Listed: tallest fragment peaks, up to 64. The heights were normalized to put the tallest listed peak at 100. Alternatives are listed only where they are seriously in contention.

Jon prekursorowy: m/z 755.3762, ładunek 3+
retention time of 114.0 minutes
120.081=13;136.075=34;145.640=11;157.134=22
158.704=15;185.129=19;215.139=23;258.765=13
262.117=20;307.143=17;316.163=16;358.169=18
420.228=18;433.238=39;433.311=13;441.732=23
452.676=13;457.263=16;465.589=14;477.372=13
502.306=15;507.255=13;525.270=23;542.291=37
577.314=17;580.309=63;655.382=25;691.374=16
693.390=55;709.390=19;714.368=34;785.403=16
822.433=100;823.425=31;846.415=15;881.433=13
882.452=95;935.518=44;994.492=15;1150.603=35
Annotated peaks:
imm(F)	120.08
imm(Y)	136.08
b2	215.14
y2	307.14
y3	420.23
y7++	441.73
b4	457.26
y5	714.37
y6	785.40
b7-H2O	846.42
y7	882.45
Suggested sequence: LTELMFEQYNIPAFFLC[+57.0215]K, 0.90
Molecular formula: C107H158N22O28S2; Calculated mass: 2263.1057 Da; Residues the ladder does not order: L1-T2, E3-L4, M5-I11, C17-K18

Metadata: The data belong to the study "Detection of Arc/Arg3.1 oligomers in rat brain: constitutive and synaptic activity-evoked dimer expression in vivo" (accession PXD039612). The sample was obtained from Rattus norvegicus. The proteins were cleaved with trypsin. Fragmentation was carried out by HCD, with Orbitrap Exploris 480 as the instrument.